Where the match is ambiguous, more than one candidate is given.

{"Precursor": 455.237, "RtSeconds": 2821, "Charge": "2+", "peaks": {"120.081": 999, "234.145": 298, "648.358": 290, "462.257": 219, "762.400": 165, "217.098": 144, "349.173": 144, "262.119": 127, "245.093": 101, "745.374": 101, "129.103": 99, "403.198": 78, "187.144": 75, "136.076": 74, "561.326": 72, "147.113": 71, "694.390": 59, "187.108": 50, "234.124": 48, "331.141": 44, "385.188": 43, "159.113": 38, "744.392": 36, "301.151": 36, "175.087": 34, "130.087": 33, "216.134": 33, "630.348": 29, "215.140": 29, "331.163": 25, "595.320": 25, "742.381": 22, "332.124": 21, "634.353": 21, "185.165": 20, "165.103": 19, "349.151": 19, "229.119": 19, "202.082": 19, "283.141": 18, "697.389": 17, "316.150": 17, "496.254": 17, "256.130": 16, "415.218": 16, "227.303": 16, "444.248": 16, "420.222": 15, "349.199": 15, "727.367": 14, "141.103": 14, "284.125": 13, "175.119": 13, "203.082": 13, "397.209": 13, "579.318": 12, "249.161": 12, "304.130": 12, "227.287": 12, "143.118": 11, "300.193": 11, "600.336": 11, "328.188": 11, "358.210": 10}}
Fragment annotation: 147.113 y1 +K, 234.145 y2 +S, 349.173 y3 +D, 462.257 y4 +L, 561.326 y5 +V, 648.358 y6 +S, 762.400 y7 +N, 262.119 b2 +FN, 349.151 b3 +S, 129.103 y1-H2O, 130.087 y1-NH3, 216.134 y2-H2O, 331.163 y3-H2O, 444.248 y4-H2O, 630.348 y6-H2O, 744.392 y7-H2O, 745.374 y7-NH3, 245.093 b2-NH3, 331.141 b3-H2O, 332.124 b3-NH3, 234.124 a2, 159.113 internal SV-CO, 187.108 internal SV, 202.082 internal NS, 229.119 internal LD, 283.141 internal NSV-H2O, 300.193 internal SVL, 301.151 internal NSV, 316.150 internal LDS, 328.188 internal VLD, 415.218 internal SVLD, 120.081 imm F
Candidate peptides:
  FNSVLDSK: 99%
Modifications: none
Precursor neutral mass: 908.459 Da

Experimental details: Biological source: Arabidopsis thaliana. Sample details: strain: Col-0; material: seedlings, 7-day-old; extract: streptavidin pull-down of biotinylated proteins, on-bead trypsin digest. Enzymatic digestion was performed using trypsin. These are HCD spectra acquired on Orbitrap Exploris 480.